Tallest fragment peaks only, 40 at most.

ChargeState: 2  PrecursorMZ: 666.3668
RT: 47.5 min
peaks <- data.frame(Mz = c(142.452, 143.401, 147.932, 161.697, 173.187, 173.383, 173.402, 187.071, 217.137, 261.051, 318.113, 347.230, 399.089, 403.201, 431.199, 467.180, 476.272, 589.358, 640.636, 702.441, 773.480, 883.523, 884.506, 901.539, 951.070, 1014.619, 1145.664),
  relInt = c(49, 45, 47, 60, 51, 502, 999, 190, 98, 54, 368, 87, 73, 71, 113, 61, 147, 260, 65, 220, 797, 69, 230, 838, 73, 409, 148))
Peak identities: y8 (901.539); y7 (773.480); y9 (1014.619); b3 (318.113); y5 (589.358); y8-NH3 (884.506); y6 (702.441); b2 (187.071); y10 (1145.664); y4 (476.272); b4 (431.199); y3 (347.230); a4 (403.201); y8-H2O (883.523)
Leading candidate: GEMLQALLESLK (99%)
Molecular formula: C58H102N14O19S | Cleavages seen: 8 of 11 | Protein's organism: Ferrimicrobium acidiphilum | Measured neutral mass: 1330.719 Da | Order not shown by the fragments: G1-E2, S10-K12

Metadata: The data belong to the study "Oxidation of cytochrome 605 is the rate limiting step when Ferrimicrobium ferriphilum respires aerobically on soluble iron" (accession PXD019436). The sample originates from Ferrimicrobium acidiphilum DSM 19497. Experimental condition: run type: fraction series; strain: DSM 19497; material: cells; fraction: basic reverse phase fraction 04. The proteins underwent trypsin digestion. Setup: Orbitrap Fusion, HCD.